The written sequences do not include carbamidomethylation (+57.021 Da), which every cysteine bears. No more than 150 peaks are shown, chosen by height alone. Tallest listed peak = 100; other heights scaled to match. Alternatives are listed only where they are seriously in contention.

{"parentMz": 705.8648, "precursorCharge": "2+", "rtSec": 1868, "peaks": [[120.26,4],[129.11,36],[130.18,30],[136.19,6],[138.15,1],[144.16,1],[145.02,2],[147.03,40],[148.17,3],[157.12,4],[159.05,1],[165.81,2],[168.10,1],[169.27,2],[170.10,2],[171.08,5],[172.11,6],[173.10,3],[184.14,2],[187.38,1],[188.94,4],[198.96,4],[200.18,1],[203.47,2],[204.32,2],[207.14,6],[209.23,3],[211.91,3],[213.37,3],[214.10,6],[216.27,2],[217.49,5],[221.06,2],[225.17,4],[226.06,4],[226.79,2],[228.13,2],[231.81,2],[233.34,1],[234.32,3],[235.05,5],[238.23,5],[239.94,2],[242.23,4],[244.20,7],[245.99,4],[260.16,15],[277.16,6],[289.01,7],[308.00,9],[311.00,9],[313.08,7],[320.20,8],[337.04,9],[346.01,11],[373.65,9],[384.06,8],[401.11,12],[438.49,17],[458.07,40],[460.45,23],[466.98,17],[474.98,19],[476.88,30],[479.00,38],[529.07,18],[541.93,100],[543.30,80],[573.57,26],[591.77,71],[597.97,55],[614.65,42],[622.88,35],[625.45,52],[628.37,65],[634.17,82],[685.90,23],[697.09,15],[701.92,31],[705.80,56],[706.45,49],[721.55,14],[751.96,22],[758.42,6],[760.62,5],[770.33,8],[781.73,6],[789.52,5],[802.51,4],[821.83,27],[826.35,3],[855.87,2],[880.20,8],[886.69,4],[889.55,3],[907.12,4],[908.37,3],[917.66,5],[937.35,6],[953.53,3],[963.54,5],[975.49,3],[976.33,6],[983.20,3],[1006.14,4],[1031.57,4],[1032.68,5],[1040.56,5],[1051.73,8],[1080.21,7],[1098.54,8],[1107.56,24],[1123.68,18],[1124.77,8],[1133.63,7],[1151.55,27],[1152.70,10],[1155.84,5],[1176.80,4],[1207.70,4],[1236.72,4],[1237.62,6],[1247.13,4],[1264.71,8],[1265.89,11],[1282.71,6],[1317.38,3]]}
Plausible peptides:
* FSEDLRASGSTIK (fairly confident, 90%)
Formula: C60H99N17O22 | Calculated mass: 1409.7151 Da | Precursor mass error: -0.0 ppm | Matched intensity: 14% | Cleavages seen: 5 of 12 | From protein: Uncharacterized protein (FOXG_05607, A0A0J9UVX4) | Residues: 56-68 | Species: Fusarium oxysporum | Precursor neutral mass: 1409.715 Da | Residues whose order the peaks leave open: F1-S2, E3-D4, L5-G9, S10-T11
Assigned peaks: y1 = 147.03 | y2 = 260.16 | y9^2 = 466.98 | b2 = 235.05 | b4 = 479.00 | b9 = 963.54 | b11 = 1151.55 | b12 = 1264.71 | y1-H2O = 129.11 | b3-H2O = 346.01 | a2 = 207.14 | y8-H2O^2 or b7-H2O^2 = 401.11 | precursor-H2O^2 = 697.09 | b11 M+1 = 1152.70

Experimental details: Biological source: Fusarium oxysporum f. sp. lycopersici 4287. The sample: strain: 4287; extract: secreted proteins, 3 kDa cutoff concentrate, in-gel trypsin digest. For digestion, trypsin was used. Data were collected on LTQ Orbitrap Elite. Fragment tolerance: 0.5 m/z.